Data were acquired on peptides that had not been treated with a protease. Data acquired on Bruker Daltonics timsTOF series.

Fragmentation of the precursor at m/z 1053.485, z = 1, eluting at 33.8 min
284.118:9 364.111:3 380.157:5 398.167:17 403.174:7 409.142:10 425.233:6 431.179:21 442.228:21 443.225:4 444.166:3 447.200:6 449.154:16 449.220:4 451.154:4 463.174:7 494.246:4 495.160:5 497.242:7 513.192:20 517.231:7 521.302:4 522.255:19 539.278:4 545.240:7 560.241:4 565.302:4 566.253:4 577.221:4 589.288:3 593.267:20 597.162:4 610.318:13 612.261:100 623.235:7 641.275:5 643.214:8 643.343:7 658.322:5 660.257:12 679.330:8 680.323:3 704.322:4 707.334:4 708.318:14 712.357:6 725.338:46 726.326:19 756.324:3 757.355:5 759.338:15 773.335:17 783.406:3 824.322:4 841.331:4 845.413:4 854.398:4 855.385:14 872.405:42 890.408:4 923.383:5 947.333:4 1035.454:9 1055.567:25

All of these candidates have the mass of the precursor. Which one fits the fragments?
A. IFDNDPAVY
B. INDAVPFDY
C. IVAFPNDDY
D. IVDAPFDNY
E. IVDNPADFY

Result: E, IVDNPADFY. Match counts for b and y ions: 2 for A, 3 for B, 3 for C, 4 for D and 8 for E.

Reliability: 99%
Peaks accounted for: int(PAD) at 284.12, int(DNPA) at 398.17, b(4) at 442.23, b(4) M+1 at 443.23, y(3) at 444.17, b(5)-NH3 at 522.26, b(5) at 539.28, b(6) at 610.32, y(5) at 612.26, b(7)-H2O at 707.33, b(7)-NH3 at 708.32, b(7) at 725.34, y(7) at 841.33, b(8)-H2O at 854.40, b(8)-NH3 at 855.39, b(8) at 872.41, y(8)-NH3 at 923.38, parent-H2O at 1035.45